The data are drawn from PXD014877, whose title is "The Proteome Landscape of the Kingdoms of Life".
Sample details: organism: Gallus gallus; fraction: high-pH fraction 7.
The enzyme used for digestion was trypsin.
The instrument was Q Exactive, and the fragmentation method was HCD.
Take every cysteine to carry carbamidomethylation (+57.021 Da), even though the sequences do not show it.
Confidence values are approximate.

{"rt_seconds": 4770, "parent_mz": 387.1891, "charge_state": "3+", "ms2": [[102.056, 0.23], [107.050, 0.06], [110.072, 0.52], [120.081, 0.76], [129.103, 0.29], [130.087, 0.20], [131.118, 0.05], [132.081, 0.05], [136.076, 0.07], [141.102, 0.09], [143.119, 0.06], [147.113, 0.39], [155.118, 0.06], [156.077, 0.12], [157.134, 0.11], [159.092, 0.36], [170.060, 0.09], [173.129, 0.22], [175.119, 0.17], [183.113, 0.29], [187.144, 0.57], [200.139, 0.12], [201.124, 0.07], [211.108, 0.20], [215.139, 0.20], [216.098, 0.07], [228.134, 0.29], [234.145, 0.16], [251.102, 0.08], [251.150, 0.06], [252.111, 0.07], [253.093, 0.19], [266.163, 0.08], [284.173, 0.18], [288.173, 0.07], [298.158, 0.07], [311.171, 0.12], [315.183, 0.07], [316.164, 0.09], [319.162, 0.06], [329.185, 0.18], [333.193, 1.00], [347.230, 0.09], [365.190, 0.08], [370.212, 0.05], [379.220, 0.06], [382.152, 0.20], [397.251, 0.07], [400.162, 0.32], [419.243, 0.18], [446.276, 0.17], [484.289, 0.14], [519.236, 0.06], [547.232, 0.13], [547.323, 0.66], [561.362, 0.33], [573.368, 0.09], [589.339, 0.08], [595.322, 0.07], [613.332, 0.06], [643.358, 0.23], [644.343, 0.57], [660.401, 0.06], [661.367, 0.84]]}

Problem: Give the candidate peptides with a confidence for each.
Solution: HDFFESLHK (firm, 99%)

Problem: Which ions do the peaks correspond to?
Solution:
mz,ion
102.056,Imm-E
110.072,Imm-H
120.081,Imm-F
129.103,y1-H2O
130.087,y1-NH3
147.113,y1
253.093,b2
266.163,y2-H2O
284.173,y2
400.162,b3
484.289,y4
519.236,a4
547.232,b4
595.322,y5-H2O
613.332,y5

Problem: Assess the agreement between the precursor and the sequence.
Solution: From the calculated m/z, 387.1892, an error of -0.3 ppm follows.

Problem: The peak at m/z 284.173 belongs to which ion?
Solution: The peak at m/z 284.173 is y2: the last 2 residues (HK), charge 1+.

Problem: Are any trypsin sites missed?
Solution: Zero missed sites.

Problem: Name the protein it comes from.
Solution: Vacuolar protein sorting 13 homolog D (VPS13D, A0A8V0ZAE9, Gallus gallus), residues 1472 to 1480.